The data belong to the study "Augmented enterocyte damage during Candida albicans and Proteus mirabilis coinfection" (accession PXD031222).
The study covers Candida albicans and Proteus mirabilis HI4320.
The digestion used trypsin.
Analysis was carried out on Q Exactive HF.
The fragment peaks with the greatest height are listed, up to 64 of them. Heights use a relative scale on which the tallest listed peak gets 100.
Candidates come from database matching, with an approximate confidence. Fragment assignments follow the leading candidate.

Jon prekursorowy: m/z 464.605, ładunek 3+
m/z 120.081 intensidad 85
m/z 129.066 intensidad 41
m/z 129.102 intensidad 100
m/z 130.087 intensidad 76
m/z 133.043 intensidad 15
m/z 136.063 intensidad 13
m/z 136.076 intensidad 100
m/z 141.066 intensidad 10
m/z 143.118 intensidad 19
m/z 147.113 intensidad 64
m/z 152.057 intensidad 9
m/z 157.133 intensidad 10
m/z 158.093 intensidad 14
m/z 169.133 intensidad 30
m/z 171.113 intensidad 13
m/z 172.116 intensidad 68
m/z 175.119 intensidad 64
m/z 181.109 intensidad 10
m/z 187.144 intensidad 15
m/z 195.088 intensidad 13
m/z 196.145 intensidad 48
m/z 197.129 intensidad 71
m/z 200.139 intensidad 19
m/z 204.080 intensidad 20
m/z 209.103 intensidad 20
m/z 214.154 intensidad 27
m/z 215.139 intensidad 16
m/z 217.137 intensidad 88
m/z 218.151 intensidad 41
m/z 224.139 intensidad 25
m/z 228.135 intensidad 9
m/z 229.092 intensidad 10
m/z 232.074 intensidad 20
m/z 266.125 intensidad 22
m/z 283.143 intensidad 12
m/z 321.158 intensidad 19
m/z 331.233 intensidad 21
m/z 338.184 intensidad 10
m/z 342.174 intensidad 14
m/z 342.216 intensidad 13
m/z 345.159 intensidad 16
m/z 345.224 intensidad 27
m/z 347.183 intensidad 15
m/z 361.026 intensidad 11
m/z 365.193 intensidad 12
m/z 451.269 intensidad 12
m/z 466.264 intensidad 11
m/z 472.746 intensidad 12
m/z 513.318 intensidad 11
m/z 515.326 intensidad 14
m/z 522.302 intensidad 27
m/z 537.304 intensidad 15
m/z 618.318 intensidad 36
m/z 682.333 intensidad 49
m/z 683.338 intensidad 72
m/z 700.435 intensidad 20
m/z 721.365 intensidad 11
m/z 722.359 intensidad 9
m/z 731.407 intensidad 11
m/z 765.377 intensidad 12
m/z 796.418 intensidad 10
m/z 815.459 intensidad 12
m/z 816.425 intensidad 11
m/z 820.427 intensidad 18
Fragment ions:
y1 +K	147.11
y2 +A	218.15
y3 +I	331.23
y8	700.44
y1-H2O	129.10
y1-NH3	130.09
y2-H2O	200.14
b2-H2O	224.14
b4-H2O	466.26
b5-H2O	537.30
b10-H2O^2	472.75
a2	214.15
Top hit: QIIEAHGGVGVIAK, probability 0.90
Molecular formula: C62H106N18O18
Calculated mass: 1390.7932 Da
Cleavages seen: 4 of 13
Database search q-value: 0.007
Protein match: DNA-binding prophage protein (PMI2090, B4F1A0)
Order not fixed by the main ion series: Q1-H6, G7-V11